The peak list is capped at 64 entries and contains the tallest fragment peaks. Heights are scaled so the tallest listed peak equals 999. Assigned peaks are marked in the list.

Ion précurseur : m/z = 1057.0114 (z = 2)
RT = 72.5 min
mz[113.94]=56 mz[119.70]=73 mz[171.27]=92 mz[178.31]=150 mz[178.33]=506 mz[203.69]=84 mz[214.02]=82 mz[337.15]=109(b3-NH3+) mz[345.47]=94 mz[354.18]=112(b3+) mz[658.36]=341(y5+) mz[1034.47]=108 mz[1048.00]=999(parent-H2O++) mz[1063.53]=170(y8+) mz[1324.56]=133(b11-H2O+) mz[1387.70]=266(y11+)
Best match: QPQQDEPVQYELPWVEK
Reliability: 90%
PTMs: none
Mass error: -3.8 ppm
Bonds covered: 4 of 16
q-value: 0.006
Order not shown by the fragments: Q1-Q3, Q4-E6, P7-Q9, Y10-L12, P13-K17

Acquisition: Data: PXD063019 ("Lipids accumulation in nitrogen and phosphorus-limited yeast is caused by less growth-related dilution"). Organisms in this study: Yarrowia lipolytica and Rhodotorula toruloides. Sample details: strain: IFO0880; material: cells; method: label-free data-dependent acquisition, Orbitrap Fusion Lumos. Protease used: trypsin. Method used for fragmentation: HCD.